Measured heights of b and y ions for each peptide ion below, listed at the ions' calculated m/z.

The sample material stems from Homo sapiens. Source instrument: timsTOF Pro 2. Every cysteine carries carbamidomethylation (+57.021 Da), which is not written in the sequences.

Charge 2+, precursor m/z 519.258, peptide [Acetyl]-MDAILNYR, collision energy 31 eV
#1 289.085 27 (b2+)
#2 338.182 7 (y2+)
#3 360.122 41 (b3+)
#4 452.225 26 (y3+)
#5 473.206 13 (b4+)
#6 565.309 100 (y4+)
#7 678.393 43 (y5+)
#8 749.430 35 (y6+)
#9 864.457 23 (y7+)

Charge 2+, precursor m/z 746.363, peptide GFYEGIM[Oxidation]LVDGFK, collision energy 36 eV
#1 351.203 67 (y3+)
#2 368.160 31 (b3+)
#3 466.230 70 (y4+)
#4 497.203 46 (b4+)
#5 565.298 100 (y5+)
#6 667.309 33 (b6+)
#7 678.382 61 (y6+)
#8 814.344 51 (b7+)
#9 825.417 54 (y7+)
#10 938.502 43 (y8+)
#11 995.523 34 (y9+)
#12 1124.566 19 (y10+)

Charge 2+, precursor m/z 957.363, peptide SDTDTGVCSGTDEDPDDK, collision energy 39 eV
#1 304.114 14 (b3+)
#2 419.141 20 (b4+)
#3 474.219 79 (y4+)
#4 520.189 100 (b5+)
#5 577.210 59 (b6+)
#6 589.246 81 (y5+)
#7 676.278 81 (b7+)
#8 718.289 50 (y6+)
#9 833.316 53 (y7+)
#10 836.309 39 (b8+)
#11 923.341 86 (b9+)
#12 991.385 46 (y9+)
#13 1078.417 36 (y10+)
#14 1238.448 16 (y11+)
#15 1325.480 34 (b13+)
#16 1440.507 14 (b14+)

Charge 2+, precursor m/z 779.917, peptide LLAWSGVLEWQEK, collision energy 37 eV
#1 227.175 47 (b2+)
#2 276.155 42 (y2+)
#3 298.213 51 (b3+)
#4 404.214 46 (y3+)
#5 484.292 56 (b4+)
#6 571.324 100 (b5+)
#7 590.293 60 (y4+)
#8 628.345 38 (b6+)
#9 719.336 57 (y5+)
#10 727.414 11 (b7+)
#11 832.420 46 (y6+)
#12 988.510 83 (y8+)
#13 1075.542 27 (y9+)
#14 1155.620 10 (b10+)
#15 1261.621 13 (y10+)
#16 1332.658 12 (y11+)

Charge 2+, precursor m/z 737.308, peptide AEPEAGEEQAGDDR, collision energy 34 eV
#1 298.140 51 (b3+)
#2 462.194 100 (y4+)
#3 498.219 78 (b5+)
#4 533.231 47 (y5+)
#5 555.241 49 (b6+)
#6 661.290 45 (y6+)
#7 684.284 44 (b7+)
#8 790.333 40 (y7+)
#9 813.326 42 (b8+)
#10 919.375 47 (y8+)
#11 976.397 47 (y9+)
#12 1047.434 78 (y10+)
#13 1273.529 75 (y12+)

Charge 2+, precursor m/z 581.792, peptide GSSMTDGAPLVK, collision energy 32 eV
#1 232.093 45 (b3+)
#2 359.265 75 (y3+)
#3 363.133 32 (b4+)
#4 456.318 83 (y4+)
#5 527.355 38 (y5+)
#6 584.377 33 (y6+)
#7 636.229 65 (b7+)
#8 699.404 100 (y7+)
#9 707.266 65 (b8+)
#10 800.451 38 (y8+)
#11 931.492 16 (y9+)
#12 1018.524 29 (y10+)

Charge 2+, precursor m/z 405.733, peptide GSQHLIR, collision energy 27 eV
#1 288.203 28 (y2+)
#2 401.287 54 (y3+)
#3 410.178 13 (b4+)
#4 523.262 13 (b5+)
#5 538.346 100 (y4+)
#6 636.346 21 (b6+)
#7 666.405 37 (y5+)
#8 753.437 10 (y6+)